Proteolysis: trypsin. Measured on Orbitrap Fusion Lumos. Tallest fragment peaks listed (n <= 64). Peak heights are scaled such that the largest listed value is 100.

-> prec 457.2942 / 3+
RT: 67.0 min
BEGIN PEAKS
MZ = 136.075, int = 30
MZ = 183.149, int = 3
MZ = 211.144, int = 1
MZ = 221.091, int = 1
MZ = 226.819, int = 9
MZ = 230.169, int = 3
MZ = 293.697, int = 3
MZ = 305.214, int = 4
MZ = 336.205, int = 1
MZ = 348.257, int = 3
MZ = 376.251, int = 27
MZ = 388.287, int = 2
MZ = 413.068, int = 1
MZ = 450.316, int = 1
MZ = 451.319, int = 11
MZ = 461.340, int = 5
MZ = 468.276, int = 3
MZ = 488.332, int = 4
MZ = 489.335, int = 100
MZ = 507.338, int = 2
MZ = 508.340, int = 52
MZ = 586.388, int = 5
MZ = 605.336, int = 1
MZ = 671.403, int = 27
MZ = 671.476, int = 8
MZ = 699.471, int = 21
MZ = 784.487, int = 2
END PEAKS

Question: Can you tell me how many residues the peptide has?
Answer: 7 residues.

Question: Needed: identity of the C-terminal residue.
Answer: Lysine, symbol K.

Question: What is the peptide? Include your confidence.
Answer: (tmtpro)-ALPIYGK(tmtpro)
Conf.: secure

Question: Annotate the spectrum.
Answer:
mz,ion
136.075,imm(Y)
183.149,LP-CO internal
211.144,LP internal
221.091,YG internal
305.214,cleaved tag
336.205,y(3) 2+
348.257,a(1)
376.251,b(1)
451.319,y(1)
461.340,a(2)
489.335,b(2)
508.340,y(2)
586.388,b(3)
671.403,y(3)
671.476,a(4)
699.471,b(4)
784.487,y(4)

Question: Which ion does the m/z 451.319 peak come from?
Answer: Peak at m/z 451.319, assigned y(1): the last residue (K), charge 1+.

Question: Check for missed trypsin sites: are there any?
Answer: No.